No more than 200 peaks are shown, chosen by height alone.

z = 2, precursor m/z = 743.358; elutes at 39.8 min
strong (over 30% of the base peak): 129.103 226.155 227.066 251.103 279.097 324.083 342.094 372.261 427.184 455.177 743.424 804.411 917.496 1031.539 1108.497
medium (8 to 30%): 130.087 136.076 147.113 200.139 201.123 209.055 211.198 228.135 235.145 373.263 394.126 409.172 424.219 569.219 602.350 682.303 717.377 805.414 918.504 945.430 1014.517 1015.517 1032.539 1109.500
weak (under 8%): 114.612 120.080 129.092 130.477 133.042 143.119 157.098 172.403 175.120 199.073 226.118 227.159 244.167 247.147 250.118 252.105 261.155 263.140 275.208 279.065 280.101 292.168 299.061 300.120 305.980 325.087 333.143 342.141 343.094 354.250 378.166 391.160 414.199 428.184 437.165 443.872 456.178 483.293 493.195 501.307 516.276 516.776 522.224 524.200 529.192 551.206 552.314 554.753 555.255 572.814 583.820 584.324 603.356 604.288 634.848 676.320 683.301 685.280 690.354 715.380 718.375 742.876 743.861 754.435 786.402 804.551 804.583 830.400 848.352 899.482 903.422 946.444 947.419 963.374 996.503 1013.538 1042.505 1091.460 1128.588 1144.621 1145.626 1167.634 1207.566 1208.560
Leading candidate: EN[Ammonia-loss]DINLSDTEPKK (confidence 75%); another sequence or form (confidence 25%)
Measured neutral mass: 1484.701 Da
Peaks accounted for: y1-18 (129.103), y1-17 (130.087), y1 (147.113), a2 (199.073), internal IN-28 (200.139), internal LS (201.123), b2-18 (209.055), internal PK (226.155), b2 (227.066), internal PK iso1 (227.159), internal IN (228.135), y2 (275.208), b3-18 (324.083), b3-18 iso1 (325.087), b3 (342.094), b3 iso1 (343.094), y3-18 (354.250), y3 (372.261), y3 iso1 (373.263), a4 (427.184), a4 iso1 (428.184), b4-18 (437.165), b4 (455.177), b4 iso1 (456.178), y4-18 (483.293), y4 (501.307), y9(2+) (516.276), y9(2+) iso1 (516.776), b5-18 (551.206), b5 (569.219), y10(2+) (572.814), y5 (602.350), y5 iso1 (603.356), b6 (682.303), b6 iso1 (683.301), y6 (717.377), y6 iso1 (718.375), y7-18 (786.402), y7 (804.411), y7 iso1 (805.414), y8-18 (899.482), y8 (917.496), y8 iso1 (918.504), y9-17 (1014.517), y9-17 iso1 (1015.517), y9 (1031.539), y9 iso1 (1032.539), y10 (1144.621), y10 iso1 (1145.626)

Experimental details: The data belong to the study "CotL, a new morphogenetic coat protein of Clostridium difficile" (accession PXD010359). The sample material stems from Clostridioides difficile 630. Digest: trypsin. Fragmentation was carried out by HCD, with Q Exactive HF as the instrument.